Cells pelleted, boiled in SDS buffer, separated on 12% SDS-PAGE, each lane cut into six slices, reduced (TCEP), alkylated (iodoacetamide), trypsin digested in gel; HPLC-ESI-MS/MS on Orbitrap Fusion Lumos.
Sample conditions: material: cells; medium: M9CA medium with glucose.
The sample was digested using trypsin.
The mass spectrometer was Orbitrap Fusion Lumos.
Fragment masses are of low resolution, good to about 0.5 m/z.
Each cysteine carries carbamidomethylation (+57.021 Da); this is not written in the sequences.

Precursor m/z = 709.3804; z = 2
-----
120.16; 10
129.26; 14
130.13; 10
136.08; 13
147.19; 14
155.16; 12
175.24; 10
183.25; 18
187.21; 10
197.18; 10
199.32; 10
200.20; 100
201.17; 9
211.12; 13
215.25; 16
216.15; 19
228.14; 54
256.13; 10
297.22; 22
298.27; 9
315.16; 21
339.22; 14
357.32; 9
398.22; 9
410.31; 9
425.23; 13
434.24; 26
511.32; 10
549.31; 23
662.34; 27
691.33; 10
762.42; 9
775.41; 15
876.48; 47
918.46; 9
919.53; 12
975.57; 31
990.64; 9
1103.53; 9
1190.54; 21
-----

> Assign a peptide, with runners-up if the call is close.
1) NLSQVTLIDSAEK (secure, 99%)

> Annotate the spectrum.
y1: 147.19
a2: 200.20
b2-NH3: 211.12
b2: 228.14
b3-H2O: 297.22
b3: 315.16
b4-H2O: 425.23
y4: 434.24
y5: 549.31
y6: 662.34
y7: 775.41
y8: 876.48
y9: 975.57
y10: 1103.53
y11: 1190.54

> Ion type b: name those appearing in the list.
b2 and b3.